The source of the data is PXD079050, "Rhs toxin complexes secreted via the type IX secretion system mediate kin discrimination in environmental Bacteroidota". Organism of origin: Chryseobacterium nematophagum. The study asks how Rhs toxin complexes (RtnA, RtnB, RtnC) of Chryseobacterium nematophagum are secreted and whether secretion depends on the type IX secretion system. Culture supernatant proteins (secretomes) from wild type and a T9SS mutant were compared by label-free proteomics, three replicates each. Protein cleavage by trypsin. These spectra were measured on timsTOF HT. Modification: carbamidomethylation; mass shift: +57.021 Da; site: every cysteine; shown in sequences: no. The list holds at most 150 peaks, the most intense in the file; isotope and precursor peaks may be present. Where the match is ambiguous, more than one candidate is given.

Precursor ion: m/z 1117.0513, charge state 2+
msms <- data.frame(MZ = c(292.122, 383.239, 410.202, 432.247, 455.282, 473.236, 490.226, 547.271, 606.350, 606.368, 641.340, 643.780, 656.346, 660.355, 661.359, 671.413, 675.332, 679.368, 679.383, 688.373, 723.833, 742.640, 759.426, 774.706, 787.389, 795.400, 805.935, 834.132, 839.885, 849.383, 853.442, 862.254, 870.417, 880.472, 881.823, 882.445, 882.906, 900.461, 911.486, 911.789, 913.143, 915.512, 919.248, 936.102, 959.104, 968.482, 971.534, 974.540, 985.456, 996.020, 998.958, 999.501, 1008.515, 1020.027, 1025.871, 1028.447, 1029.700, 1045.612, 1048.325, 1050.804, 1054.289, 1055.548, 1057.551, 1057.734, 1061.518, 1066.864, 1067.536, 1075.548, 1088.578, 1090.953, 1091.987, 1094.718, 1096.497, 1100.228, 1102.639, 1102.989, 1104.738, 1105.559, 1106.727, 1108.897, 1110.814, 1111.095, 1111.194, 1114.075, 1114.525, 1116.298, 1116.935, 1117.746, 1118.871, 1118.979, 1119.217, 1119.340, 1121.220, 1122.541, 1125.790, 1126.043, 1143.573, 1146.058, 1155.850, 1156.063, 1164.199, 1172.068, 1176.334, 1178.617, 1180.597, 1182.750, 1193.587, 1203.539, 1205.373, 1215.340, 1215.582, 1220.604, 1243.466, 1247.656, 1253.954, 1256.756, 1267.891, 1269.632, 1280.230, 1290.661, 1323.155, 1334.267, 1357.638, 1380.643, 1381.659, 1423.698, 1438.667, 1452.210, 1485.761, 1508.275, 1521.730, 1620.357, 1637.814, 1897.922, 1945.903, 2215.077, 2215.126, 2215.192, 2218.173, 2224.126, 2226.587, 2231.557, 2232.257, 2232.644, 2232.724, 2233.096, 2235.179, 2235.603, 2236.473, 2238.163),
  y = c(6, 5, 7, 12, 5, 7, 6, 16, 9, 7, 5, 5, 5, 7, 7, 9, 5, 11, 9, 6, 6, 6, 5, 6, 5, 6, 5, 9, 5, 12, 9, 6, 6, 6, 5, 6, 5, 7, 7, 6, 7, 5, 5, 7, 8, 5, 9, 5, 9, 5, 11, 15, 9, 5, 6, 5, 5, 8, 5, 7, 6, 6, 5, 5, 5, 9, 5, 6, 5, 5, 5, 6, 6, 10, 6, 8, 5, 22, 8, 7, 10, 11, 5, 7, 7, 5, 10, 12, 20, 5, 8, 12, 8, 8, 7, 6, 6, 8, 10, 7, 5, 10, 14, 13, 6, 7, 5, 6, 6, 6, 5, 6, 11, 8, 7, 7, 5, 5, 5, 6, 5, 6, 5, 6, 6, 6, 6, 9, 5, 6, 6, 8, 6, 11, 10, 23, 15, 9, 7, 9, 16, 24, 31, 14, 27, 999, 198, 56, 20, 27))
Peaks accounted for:
432.247: y4
547.271: y5
660.355: y6
759.426: y7
1380.643: y12
1637.814: y14
1897.922: y16
853.442: b7
968.482: b8
787.389: b13++
985.456: b17-H2O++
2233.096: p
1381.659: y12 13C
Candidate peptides:
#1 AYTLFEKDDEYVVIDGEVK, weak, 60%
Precursor neutral mass: 2232.088 Da